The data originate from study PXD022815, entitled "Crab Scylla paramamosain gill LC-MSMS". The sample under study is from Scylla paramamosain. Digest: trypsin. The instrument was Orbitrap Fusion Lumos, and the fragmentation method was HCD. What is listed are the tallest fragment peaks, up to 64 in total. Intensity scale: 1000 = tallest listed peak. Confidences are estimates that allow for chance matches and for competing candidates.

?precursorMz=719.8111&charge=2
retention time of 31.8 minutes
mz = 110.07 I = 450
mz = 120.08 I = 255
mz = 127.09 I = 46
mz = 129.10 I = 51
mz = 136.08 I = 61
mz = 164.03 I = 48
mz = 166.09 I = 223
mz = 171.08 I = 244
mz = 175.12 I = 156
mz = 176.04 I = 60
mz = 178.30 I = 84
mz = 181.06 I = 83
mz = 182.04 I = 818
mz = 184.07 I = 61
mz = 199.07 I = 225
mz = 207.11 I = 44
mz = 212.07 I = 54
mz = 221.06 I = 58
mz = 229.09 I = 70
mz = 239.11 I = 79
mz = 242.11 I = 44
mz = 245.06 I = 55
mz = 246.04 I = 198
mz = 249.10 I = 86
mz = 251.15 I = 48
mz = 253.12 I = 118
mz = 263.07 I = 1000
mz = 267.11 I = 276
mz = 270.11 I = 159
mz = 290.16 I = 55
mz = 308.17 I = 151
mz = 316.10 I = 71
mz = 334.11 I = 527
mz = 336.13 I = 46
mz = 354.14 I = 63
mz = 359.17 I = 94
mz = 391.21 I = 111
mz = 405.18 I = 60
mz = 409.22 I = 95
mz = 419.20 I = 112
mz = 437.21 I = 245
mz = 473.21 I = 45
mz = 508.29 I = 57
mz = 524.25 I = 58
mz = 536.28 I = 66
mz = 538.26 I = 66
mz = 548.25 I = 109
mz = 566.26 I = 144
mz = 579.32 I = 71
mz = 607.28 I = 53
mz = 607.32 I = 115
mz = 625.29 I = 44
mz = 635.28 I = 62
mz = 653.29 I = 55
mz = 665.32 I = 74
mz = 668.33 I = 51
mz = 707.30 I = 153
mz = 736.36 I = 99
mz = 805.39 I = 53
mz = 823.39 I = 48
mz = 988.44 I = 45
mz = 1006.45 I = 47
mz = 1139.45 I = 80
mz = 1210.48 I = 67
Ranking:
- DM(ox)AVEGLHESTSF (0.99)
Mods: oxidation on M2
Chemical formula: C60H91N15O24S
Error: -0.4 ppm
Share of listed intensity explained: 47%
Bond coverage: 6 of 12
From protein: Tyrosinase copper-binding domain-containing protein (O3P69_015327, A0AAW0T3R8)
Position in protein: 615-627
Specificity: one end was not made by the enzyme
Annotation:
b2+ 263.07
b3+ 334.11
H immonium 110.07
F immonium 120.08
internal-EGLH 437.21
b2-CH4SO+ 199.07
y1+ 166.09
b3-CH4SO+ 270.11
y6+ 707.30
internal-GLH 308.17
y2+ 253.12
b3-H2O+ 316.10
internal-HES 354.14
y12-H2O++ 653.29
b2-H2O+ 245.06
b7-CH4SO+ 668.33
y9+ 1006.45
internal-HES-H2O 336.13
y9-H2O+ 988.44